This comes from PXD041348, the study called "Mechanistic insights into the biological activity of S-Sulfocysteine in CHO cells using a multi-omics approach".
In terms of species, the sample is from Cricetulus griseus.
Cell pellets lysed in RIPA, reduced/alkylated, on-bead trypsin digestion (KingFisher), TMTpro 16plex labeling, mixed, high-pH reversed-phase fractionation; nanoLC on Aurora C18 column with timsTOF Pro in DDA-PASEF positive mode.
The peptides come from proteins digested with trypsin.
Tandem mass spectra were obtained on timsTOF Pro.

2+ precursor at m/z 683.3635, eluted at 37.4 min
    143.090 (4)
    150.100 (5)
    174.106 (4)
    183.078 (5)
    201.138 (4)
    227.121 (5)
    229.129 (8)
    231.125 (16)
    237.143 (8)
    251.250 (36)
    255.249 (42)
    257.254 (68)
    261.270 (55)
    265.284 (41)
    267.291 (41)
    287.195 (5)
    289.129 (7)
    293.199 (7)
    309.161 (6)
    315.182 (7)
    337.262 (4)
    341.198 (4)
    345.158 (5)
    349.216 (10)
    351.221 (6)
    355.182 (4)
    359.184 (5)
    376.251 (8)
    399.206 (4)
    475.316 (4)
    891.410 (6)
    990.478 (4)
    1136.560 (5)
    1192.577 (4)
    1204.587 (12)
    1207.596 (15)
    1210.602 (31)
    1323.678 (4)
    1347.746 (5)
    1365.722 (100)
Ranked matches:
* [+304.2071]-AVAC[+57.0215]SGAAQAR | tentative
Peak identities: y(2)-NH3+ = 229.129, b(1)+ = 376.251, b(2)+ = 475.316, y(9)+ = 891.410, y(10)+ = 990.478, parent+ = 1365.722